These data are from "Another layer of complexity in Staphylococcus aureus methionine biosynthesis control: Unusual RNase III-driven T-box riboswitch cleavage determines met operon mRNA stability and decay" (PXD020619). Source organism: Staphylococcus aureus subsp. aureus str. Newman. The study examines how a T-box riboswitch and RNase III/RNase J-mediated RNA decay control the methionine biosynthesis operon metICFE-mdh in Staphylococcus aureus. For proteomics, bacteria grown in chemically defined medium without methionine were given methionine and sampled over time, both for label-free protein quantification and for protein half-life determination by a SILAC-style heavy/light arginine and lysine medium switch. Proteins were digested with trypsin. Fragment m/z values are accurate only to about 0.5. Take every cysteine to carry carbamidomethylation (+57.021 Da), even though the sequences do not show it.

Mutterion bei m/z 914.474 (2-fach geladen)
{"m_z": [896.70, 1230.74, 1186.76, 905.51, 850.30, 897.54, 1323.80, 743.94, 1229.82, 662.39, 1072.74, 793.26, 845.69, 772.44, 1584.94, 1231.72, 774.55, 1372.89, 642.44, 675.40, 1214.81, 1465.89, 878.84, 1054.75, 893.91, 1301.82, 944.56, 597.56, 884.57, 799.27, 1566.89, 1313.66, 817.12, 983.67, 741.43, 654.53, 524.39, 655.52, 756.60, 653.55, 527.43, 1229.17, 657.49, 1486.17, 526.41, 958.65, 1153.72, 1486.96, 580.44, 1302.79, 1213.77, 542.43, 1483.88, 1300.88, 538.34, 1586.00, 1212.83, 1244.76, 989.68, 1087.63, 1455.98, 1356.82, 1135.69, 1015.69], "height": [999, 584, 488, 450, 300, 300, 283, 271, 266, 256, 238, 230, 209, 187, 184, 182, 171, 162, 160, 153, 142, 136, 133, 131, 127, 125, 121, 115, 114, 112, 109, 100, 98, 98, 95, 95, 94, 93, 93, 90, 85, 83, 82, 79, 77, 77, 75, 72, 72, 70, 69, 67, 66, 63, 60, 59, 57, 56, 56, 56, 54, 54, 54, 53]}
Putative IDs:
  ELVYHNGAVAVCAVTPK [high, 99%]
Calculated mass: 1826.9349 Da | Share of listed intensity explained: 45% | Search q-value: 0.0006 | Source protein: ADP-ribose pyrophosphatase (NWMN_1407, A0A0H3K893) | Location: 37-53 | Precursor neutral mass: 1826.933 Da | Order not fixed by the main ion series: L2-V3, A13-V14, P16-K17
What each peak is: 675.40 -> y6 | 774.55 -> y7 | 845.69 -> y8 | 944.56 -> y9 | 1015.69 -> y10 | 1072.74 -> y11 | 1186.76 -> y12 | 1323.80 -> y13 | 662.39 -> y13²⁺ | 743.94 -> y14²⁺ | 850.30 -> y16²⁺ | 642.44 -> b5 | 884.57 -> b8 | 983.67 -> b9 | 1153.72 -> b11 | 1313.66 -> b12 | 1483.88 -> b14 | 1584.94 -> b15 | 1135.69 -> b11-H2O | 1465.89 -> b14-H2O | 1566.89 -> b15-H2O | 1356.82 -> a13 | 657.49 -> y6-H2O or b12²⁺ | 756.60 -> b6 or y7-H2O | 1054.75 -> b10 or y11-H2O | 905.51 -> precursor-H2O²⁺